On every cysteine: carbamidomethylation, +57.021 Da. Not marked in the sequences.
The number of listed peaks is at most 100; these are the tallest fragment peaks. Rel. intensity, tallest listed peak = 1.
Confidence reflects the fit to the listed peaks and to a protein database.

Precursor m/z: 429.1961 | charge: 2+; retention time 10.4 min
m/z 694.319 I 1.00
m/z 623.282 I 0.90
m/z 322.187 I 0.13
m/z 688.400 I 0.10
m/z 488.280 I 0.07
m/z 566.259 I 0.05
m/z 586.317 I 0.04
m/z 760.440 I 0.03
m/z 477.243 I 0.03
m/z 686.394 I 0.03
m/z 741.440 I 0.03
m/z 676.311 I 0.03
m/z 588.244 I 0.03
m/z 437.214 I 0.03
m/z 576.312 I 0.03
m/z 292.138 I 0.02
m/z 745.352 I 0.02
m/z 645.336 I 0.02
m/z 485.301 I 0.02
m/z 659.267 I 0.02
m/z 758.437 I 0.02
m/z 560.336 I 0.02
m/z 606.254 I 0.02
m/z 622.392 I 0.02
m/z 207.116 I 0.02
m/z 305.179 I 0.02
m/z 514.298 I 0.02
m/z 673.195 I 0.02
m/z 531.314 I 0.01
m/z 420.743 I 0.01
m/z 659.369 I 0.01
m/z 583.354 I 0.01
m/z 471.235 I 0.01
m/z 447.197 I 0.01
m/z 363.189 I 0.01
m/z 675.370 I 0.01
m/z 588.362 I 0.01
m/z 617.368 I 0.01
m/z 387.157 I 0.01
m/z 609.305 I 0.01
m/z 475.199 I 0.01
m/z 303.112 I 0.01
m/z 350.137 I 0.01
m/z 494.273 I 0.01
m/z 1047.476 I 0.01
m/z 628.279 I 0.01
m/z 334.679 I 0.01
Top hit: YAGEDFR
Probability correct: 0.99
Calculated monoisotopic mass: 856.3715 Da | Precursor mass error: +7.1 ppm | Residues the ladder does not order: F6-R7
Explained peaks: 694.319 (y6) | 623.282 (y5) | 322.187 (y2) | 566.259 (y4) | 676.311 (y6-18) | 437.214 (y3) | 606.254 (y5-17) | 207.116 (a2)

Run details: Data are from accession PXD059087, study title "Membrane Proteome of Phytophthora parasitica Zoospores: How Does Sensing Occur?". The sample comes from Phytophthora nicotianae. Proteins were proteolysed with trypsin. Measurements were performed with timsTOF Pro as the instrument.